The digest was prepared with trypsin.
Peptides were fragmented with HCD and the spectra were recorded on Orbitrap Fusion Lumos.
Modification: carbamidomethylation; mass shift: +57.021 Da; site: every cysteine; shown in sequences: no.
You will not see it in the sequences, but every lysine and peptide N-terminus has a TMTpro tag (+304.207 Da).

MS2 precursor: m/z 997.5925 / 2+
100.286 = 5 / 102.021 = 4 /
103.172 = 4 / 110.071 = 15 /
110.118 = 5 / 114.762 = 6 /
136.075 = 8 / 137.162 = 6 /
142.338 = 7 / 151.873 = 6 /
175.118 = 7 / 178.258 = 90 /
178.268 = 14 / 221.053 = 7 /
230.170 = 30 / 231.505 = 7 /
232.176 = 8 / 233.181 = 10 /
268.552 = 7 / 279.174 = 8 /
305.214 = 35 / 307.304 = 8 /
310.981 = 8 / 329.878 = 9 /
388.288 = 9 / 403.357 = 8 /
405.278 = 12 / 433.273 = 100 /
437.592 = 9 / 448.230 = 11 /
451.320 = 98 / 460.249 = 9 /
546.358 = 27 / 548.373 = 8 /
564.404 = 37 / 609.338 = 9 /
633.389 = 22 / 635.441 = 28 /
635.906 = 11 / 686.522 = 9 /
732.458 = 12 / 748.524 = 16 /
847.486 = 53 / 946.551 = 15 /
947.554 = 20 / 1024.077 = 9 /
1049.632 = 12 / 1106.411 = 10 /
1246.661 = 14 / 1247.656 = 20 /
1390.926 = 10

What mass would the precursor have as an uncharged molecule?
Subtract 1.00728 from the m/z and multiply the result by 2: 1993.170 Da.

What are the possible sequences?
  QISVDVANDLALK: 99%

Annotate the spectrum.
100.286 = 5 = ? / 102.021 = 4 = ? /
103.172 = 4 = ? / 110.071 = 15 = ? /
110.118 = 5 = ? / 114.762 = 6 = ? /
136.075 = 8 = ? / 137.162 = 6 = ? /
142.338 = 7 = ? / 151.873 = 6 = ? /
175.118 = 7 = ? / 178.258 = 90 = ? /
178.268 = 14 = ? / 221.053 = 7 = ? /
230.170 = 30 = ? / 231.505 = 7 = ? /
232.176 = 8 = ? / 233.181 = 10 = ? /
268.552 = 7 = ? / 279.174 = 8 = ? /
305.214 = 35 = tag ion / 307.304 = 8 = ? /
310.981 = 8 = ? / 329.878 = 9 = ? /
388.288 = 9 = ? / 403.357 = 8 = ? /
405.278 = 12 = a1 / 433.273 = 100 = b1 /
437.592 = 9 = ? / 448.230 = 11 = ? /
451.320 = 98 = y1 / 460.249 = 9 = ? /
546.358 = 27 = b2 / 548.373 = 8 = ? /
564.404 = 37 = y2 / 609.338 = 9 = ? /
633.389 = 22 = b3 / 635.441 = 28 = y3 /
635.906 = 11 = ? / 686.522 = 9 = ? /
732.458 = 12 = b4 / 748.524 = 16 = y4 /
847.486 = 53 = b5 / 946.551 = 15 = b6 /
947.554 = 20 = ? / 1024.077 = 9 = ? /
1049.632 = 12 = ? / 1106.411 = 10 = ? /
1246.661 = 14 = b9 / 1247.656 = 20 = b9 M+1 /
1390.926 = 10 = ?

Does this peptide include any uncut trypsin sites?
Count: 0.

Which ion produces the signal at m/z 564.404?
Peak m/z 564.404 -> y2: the last 2 residues (LK), charge 1+.

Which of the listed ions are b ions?
b1, b2, b3, b4, b5, b6 and b9.

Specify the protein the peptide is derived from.
Dystrophin (Dmd, P11531), residues 2627 to 2639.